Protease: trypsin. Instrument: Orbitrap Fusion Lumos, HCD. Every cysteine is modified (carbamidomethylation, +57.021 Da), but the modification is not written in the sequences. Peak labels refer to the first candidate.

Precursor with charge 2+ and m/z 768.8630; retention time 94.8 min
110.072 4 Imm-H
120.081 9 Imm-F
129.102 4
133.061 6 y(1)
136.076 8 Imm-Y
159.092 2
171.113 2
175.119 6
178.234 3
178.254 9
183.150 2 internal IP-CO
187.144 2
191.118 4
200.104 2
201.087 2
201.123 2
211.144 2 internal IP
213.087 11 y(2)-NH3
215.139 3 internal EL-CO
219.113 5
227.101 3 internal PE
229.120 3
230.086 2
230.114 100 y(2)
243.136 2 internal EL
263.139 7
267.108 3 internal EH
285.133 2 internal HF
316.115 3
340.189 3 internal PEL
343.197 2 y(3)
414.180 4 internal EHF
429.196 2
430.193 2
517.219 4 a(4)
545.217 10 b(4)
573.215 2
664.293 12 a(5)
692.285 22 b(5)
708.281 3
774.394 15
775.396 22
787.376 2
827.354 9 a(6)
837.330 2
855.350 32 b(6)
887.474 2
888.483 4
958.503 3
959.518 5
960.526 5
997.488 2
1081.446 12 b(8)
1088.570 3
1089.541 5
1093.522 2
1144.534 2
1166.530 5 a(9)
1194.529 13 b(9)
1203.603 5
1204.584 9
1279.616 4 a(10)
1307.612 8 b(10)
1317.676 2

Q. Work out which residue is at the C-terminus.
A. Asparagine, symbol N.

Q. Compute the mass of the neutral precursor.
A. M = (m/z − 1.00728) × 2 = 1535.711 Da.

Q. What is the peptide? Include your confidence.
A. FMEHFYPELIPN, 0.99

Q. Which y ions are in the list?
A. y1, y2 and y3.

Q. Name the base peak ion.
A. m/z 230.114 is identified as y(2), representing the last 2 residues (PN), charge 1+.